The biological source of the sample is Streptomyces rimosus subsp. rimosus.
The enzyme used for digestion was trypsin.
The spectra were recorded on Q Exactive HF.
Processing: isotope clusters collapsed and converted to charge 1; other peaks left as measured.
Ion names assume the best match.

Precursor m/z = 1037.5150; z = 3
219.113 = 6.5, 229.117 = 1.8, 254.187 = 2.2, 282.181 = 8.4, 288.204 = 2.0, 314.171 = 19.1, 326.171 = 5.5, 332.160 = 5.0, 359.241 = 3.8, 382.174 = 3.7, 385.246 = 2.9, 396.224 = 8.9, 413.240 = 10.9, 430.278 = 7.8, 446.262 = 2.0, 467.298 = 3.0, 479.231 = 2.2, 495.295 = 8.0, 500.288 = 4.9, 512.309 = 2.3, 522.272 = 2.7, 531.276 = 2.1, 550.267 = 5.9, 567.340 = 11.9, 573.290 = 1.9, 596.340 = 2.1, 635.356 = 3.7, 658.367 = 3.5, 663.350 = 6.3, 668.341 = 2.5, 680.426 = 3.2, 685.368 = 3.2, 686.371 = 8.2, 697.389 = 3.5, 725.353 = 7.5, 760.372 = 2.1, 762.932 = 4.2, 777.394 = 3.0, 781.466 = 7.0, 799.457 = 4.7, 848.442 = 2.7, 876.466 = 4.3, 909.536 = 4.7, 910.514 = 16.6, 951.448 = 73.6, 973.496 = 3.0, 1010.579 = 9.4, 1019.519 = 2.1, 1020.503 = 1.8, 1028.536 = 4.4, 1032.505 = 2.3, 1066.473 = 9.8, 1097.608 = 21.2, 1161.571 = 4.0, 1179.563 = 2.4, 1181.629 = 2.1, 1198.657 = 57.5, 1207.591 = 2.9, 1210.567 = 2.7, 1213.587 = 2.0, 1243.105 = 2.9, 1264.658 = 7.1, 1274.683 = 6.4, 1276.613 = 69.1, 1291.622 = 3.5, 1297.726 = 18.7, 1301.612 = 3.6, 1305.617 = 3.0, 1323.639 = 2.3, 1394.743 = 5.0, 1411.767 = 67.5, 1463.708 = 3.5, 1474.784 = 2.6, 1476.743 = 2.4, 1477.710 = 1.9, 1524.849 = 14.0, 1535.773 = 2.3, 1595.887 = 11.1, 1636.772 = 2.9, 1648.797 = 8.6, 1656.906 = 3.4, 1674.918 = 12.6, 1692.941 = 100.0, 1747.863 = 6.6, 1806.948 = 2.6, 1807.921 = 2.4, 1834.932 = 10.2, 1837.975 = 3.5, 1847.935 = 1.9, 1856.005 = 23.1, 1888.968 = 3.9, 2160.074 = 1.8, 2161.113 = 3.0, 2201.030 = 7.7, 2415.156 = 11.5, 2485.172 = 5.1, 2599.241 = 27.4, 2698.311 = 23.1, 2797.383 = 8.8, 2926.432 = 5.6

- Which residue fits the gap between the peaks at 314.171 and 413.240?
  The spacing comes out at 99.069. That corresponds to valine (V), residue mass 99.068.

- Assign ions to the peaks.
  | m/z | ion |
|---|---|
| 531.28 | y4+ |
| 668.34 | y5+ |
| 725.35 | y6+ |
| 951.45 | y8+ |
| 1066.47 | y9+ |
| 1179.56 | y10+ |
| 1276.61 | y11+ |
| 1476.74 | y13+ |
| 1636.77 | y14+ |
| 2201.03 | y19+ |
| 1207.59 | y21++ |
| 2485.17 | y22+ |
| 1243.11 | y22++ |
| 2599.24 | y23+ |
| 2698.31 | y24+ |
| 2797.38 | y25+ |
| 2926.43 | y26+ |
| 1463.71 | y26++ |
| 314.17 | b3+ |
| 413.24 | b4+ |
| 512.31 | b5+ |
| 697.39 | b7+ |
| 910.51 | b9+ |
| 1264.66 | b12+ |
| 1474.78 | b14+ |
| 1834.93 | b17+ |
| 2160.07 | b20+ |
| 1291.62 | y23-NH3++ |
| 1213.59 | b23-NH3++ |
| 385.25 | a4+ |
| 1806.95 | a17+ |
| 326.17 | int(PLD) |

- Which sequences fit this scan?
  1. ALEVVNAGRPPC[Carbamidomethyl]PLC[Carbamidomethyl]SLPLDPEGHVC[Carbamidomethyl]PR | 99%

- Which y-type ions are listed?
  y4, y5, y6, y8, y9, y10, y11, y13, y14, y19, y21, y22, y23, y24, y25 and y26.

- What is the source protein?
  DUF3090 domain-containing protein (SRIMR7_33215, A0ABY3Z9N3), residues 161 to 188.